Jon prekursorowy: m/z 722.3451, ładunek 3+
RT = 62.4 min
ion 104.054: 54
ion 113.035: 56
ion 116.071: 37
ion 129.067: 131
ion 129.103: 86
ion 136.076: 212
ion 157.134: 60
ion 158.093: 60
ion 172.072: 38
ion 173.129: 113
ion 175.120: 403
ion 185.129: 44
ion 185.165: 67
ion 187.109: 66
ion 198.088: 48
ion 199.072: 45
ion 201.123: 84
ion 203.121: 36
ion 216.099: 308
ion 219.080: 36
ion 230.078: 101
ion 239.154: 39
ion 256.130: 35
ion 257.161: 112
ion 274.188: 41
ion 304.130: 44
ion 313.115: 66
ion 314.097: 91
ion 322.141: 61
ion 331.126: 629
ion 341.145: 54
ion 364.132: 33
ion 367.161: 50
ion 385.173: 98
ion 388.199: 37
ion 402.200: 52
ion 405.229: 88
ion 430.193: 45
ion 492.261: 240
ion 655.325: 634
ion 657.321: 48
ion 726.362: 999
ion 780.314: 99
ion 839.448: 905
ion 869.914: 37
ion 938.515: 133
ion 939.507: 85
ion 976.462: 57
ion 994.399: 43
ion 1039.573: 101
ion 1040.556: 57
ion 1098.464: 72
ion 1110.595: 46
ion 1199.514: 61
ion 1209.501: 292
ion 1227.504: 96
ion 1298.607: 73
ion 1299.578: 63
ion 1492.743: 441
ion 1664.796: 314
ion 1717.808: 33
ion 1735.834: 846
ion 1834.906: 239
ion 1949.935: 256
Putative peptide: TNDVAGDGTTTATVLAYSMVR and a sodium ion in place of a proton (+21.982 Da), position not fixed by the fragments [90%]
Precursor neutral mass: 2164.013 Da
Interpreted peaks: 104.054 (Imm-M) | 129.067 (int(AG)) | 136.076 (Imm-Y) | 157.134 (int(LA-CO)) | 158.093 (y1-NH3) | 173.129 (int(TV-CO)) | 175.120 (y1) | 185.129 (int(LA)) | 198.088 (b2-H2O) | 199.072 (b2-NH3) | 201.123 (int(TV)) | 203.121 (y3 2+) | 216.099 (b2) | 219.080 (int(SM)) | 230.078 (int(ND)) | 257.161 (y2-NH3) | 274.188 (y2) | 304.130 (int(AYS-H2O)) | 313.115 (b3-H2O) | 314.097 (b3-NH3) | 322.141 (int(AYS)) | 331.126 (b3) | 388.199 (y3-NH3) | 402.200 (a4) | 405.229 (y3) | 430.193 (b4) | 492.261 (y4) | 655.325 (y5) | 726.362 (y6) | 839.448 (y7) | 938.515 (y8) | 1039.573 (y9) | 1110.595 (y10) | 1199.514 (a13) | 1209.501 (b13-H2O) | 1227.504 (b13) | 1664.796 (y16) | 1735.834 (y17) | 1834.906 (y18) | 1949.935 (y19)

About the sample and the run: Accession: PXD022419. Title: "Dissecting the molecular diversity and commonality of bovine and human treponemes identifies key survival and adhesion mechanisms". Sample conditions: material: cell pellet. Cleavage enzyme: trypsin. Spectra were acquired on Q Exactive.